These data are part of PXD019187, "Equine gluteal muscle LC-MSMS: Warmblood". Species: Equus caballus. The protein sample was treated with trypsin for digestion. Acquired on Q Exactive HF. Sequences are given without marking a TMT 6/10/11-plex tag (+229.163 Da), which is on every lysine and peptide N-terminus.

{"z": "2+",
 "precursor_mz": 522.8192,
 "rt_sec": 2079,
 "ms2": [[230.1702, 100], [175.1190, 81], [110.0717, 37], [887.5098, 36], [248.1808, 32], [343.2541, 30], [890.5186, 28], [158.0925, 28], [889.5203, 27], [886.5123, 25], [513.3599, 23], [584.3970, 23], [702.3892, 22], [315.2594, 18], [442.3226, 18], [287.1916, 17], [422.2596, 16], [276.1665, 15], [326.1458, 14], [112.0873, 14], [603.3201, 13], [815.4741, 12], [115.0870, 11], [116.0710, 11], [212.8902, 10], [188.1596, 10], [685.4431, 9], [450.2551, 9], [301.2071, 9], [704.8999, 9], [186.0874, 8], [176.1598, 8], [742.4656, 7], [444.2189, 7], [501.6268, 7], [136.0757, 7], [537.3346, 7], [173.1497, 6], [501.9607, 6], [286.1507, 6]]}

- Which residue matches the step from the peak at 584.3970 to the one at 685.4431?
  Difference 101.0461, in line with threonine (T) (residue mass 101.0477).

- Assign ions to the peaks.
  230.17 whole tag; 175.12 y1; 343.25 b1; 158.09 y1-NH3; 513.36 b3; 584.40 b4; 702.39 y7; 315.26 a1; 442.32 b2; 112.09 imm R-NH3; 603.32 y6; 685.44 b5; 742.47 b6; 444.22 y4-NH3; 286.15 y2-NH3

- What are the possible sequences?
  LVAATGQR (0.99)

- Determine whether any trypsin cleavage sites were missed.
  It has none.

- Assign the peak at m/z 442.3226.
  It is b2 at m/z 442.3226: the first 2 residues (LV), charge 1+.